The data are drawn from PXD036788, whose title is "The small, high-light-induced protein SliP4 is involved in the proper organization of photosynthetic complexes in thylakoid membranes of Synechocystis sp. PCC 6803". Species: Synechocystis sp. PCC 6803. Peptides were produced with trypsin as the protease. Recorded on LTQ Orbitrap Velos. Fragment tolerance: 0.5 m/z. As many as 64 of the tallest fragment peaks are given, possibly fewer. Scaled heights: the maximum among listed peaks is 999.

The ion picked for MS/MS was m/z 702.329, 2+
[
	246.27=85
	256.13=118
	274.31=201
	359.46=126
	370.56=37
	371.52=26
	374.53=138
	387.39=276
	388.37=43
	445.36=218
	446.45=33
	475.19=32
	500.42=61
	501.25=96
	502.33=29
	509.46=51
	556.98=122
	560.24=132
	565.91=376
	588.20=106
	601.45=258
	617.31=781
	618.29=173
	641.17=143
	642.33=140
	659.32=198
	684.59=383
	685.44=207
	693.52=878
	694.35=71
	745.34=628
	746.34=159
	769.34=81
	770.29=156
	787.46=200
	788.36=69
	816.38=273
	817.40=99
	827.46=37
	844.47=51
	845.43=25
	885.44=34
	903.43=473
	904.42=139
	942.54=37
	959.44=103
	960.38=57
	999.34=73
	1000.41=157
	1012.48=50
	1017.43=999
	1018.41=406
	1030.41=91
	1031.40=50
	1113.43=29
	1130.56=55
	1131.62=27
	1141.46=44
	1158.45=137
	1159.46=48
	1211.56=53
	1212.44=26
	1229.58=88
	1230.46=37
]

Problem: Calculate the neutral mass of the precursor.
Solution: 1402.643 Da, where the mass equals 2 times (m/z − 1.00728).

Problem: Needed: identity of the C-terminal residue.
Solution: The residue is arginine (R).

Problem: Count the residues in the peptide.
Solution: Residue count: 14.

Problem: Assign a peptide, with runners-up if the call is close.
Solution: DSAINSAQGDAQAR (0.99)

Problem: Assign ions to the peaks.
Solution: 246.27 -> y2, 256.13 -> b3-H2O, 274.31 -> b3, 387.39 -> b4, 388.37 -> b4 M+1, 445.36 -> y4, 446.45 -> y4 M+1, 501.25 -> b5, 502.33 -> b5 M+1, 509.46 -> y10++, 556.98 -> y11-H2O++, 560.24 -> y5, 565.91 -> y11++, 588.20 -> b6, 601.45 -> y12++, 617.31 -> y6, 618.29 -> y6 M+1, 641.17 -> b7-H2O, 659.32 -> b7, 693.52 -> precursor-H2O++, 745.34 -> y7, 746.34 -> y7 M+1, 769.34 -> b8-H2O, 770.29 -> b8-NH3, 787.46 -> b8, 788.36 -> b8 M+1, 816.38 -> y8, 817.40 -> y8 M+1, 827.46 -> b9-NH3, 844.47 -> b9, 845.43 -> b9 M+1, 885.44 -> y9-H2O, 903.43 -> y9, 904.42 -> y9 M+1, 942.54 -> b10-NH3, 959.44 -> b10, 960.38 -> b10 M+1, 999.34 -> y10-H2O, 1000.41 -> y10-NH3, 1012.48 -> b11-H2O, 1017.43 -> y10, 1018.41 -> y10 M+1, 1030.41 -> b11, 1031.40 -> b11 M+1, 1113.43 -> y11-NH3, 1141.46 -> b12-NH3, 1158.45 -> b12, 1159.46 -> b12 M+1, 1211.56 -> b13-H2O, 1229.58 -> b13, 1230.46 -> b13 M+1

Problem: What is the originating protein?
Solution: Uncharacterized protein slr1128 (slr1128, P72655), residues 194 to 207.

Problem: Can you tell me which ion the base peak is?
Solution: The m/z 1017.43 peak is y10, meaning the last 10 residues (NSAQGDAQAR), charge 1+.